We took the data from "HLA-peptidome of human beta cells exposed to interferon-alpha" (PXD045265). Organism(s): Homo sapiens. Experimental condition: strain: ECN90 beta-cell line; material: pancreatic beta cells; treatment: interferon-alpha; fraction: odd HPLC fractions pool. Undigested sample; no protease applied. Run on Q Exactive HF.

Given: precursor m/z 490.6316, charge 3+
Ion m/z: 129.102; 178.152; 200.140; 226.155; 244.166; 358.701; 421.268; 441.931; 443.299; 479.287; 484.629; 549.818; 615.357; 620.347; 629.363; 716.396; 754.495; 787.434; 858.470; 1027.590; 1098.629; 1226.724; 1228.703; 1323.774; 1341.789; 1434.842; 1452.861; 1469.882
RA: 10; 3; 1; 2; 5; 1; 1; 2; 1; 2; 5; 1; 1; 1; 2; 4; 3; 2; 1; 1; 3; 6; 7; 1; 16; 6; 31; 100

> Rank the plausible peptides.
KLNKKAASGEAKPK, 99%

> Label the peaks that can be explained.
y1-H2O	129.10
y2-H2O	226.16
y2	244.17
y7++	358.70
b8++	421.27
y4	443.30
precursor-H2O+++	484.63
b11++	549.82
y6	629.36
y7	716.40
b7	754.50
y8	787.43
y9	858.47
b10	1027.59
b11	1098.63
b12	1226.72
y12	1228.70
b13	1323.77
y13	1341.79
precursor	1469.88

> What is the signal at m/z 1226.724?
m/z 1226.724, ion b12, the first 12 residues (KLNKKAASGEAK), charge 1+.